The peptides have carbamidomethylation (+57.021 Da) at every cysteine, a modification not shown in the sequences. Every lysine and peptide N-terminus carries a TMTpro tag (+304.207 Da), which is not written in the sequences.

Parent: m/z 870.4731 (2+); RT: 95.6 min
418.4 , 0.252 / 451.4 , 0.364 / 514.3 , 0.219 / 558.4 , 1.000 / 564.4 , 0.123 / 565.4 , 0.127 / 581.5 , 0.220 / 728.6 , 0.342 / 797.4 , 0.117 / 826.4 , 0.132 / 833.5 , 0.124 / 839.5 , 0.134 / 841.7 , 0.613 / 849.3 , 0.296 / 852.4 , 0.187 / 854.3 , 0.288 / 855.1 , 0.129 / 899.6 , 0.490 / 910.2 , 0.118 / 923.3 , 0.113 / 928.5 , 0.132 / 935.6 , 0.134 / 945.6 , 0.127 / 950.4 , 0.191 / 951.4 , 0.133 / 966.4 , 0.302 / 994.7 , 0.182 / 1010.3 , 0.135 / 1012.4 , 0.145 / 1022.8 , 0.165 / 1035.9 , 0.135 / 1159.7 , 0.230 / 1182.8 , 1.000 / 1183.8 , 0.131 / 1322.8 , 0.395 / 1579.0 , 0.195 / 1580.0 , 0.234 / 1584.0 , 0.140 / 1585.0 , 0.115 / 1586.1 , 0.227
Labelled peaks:
ion	m/z
b1	418.4
y5	558.4
b2-NH3	564.4
b2	581.5
b3	728.6
b4	841.7
y8	899.6
y10	1159.7
b7	1182.8
b7 13C	1183.8
y11	1322.8
Sequence: LYFLPEDTPQGR, probability 90%
Modifications: only the fixed ones | Chemical formula: C74[13C]7H123N17[15N]2O23 | Precursor error: +5.8 ppm | Protein match: AT-rich interactive domain-containing protein 5B (ARID5B, Q14865) | Protein positions: 75-86 | Observed mass: 1738.932 Da | Stretches of unproven order: P5-D7, T8-R12

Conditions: Source species: Homo sapiens. Sample conditions: strain: Ramos; material: cells. Enzyme: trypsin. Fragmentation by CID. Fragments were measured at unit resolution, so match them within 0.5 m/z.